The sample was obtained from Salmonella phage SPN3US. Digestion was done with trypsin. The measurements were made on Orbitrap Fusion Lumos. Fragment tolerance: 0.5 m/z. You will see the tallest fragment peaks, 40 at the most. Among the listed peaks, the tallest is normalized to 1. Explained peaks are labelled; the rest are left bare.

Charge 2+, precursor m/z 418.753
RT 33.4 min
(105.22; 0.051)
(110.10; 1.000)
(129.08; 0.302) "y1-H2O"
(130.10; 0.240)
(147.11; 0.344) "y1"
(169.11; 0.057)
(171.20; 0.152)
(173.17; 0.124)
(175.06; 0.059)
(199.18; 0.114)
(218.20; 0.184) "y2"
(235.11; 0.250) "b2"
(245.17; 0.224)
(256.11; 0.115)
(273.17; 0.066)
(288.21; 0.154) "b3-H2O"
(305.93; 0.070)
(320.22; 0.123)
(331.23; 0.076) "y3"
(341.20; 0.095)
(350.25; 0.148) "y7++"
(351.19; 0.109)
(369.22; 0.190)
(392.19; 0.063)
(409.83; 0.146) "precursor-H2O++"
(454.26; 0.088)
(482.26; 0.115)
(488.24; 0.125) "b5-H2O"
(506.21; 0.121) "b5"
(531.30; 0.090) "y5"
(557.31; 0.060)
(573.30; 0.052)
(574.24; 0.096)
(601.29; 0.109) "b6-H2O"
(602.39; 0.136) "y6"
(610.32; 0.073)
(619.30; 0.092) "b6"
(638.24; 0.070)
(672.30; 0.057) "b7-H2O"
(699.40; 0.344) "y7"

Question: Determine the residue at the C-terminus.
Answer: Lysine, i.e. K.

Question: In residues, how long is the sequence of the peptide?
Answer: 8 amino acid residues.

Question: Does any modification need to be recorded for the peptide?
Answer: No reportable modification.

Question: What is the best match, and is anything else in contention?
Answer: HPASLLAK
P(correct): 99%

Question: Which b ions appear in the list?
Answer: b2, b5 and b6.

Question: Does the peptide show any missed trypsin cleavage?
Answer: None.

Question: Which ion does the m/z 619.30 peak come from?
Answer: m/z 619.30 = b6; the first 6 residues (HPASLL), charge 1+.